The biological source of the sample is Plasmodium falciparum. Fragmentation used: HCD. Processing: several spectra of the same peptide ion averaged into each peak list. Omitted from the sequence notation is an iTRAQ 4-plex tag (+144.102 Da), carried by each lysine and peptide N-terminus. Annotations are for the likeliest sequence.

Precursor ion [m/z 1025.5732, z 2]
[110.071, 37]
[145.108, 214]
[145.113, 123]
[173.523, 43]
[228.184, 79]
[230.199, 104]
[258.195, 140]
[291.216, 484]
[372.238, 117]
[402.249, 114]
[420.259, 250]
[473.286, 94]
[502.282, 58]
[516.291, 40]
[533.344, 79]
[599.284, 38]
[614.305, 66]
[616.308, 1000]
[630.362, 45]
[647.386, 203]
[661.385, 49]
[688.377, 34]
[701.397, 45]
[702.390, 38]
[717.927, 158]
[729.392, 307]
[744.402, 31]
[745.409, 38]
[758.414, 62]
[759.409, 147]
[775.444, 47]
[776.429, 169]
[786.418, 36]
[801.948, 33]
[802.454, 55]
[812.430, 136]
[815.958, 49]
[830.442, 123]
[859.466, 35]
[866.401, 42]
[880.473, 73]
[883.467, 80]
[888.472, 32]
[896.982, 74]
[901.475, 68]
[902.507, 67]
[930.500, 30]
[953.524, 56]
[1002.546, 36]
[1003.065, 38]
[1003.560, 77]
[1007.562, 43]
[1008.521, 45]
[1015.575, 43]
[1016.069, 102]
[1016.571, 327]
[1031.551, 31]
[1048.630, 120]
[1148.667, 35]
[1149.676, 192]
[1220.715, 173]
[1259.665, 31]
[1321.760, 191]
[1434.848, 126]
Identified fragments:
* 291.216 = y1 +K
* 420.259 = y2 +E
* 533.344 = y3 +I
* 647.386 = y4 +N
* 776.429 = y5 +E
* 1048.630 = y6 +K
* 1149.676 = y7 +T
* 1220.715 = y8 +A
* 1321.760 = y9 +T
* 661.385 = y9^2
* 1434.848 = y10 +L
* 717.927 = y10^2
* 775.444 = y11^2 +D
* 896.982 = y13^2 +NE
* 258.195 = b1 +L
* 372.238 = b2 +N
* 616.308 = b4 +ED
* 729.392 = b5 +L
* 830.442 = b6 +T
* 901.475 = b7 +A
* 702.390 = b10^2 +TKE
* 759.409 = b11^2 +N
* 815.958 = b12^2 +I
* 880.473 = b13^2 +E
* 402.249 = y2-H2O
* 630.362 = y4-NH3
* 758.414 = y5-H2O
* 888.472 = y13-NH3^2
* 599.284 = b4-NH3
* 812.430 = b6-H2O
* 883.467 = b7-H2O
* 230.199 = a1
* 473.286 = a3
* 701.397 = a5
* 802.454 = a6
* 1016.571 = prec-H2O^2
* 516.291 = internal KEN
* 145.108 = cleaved tag
What it could be:
- LNEDLTATKENIEK 99%
Modifications: only the fixed ones; Bonds covered: 13 of 13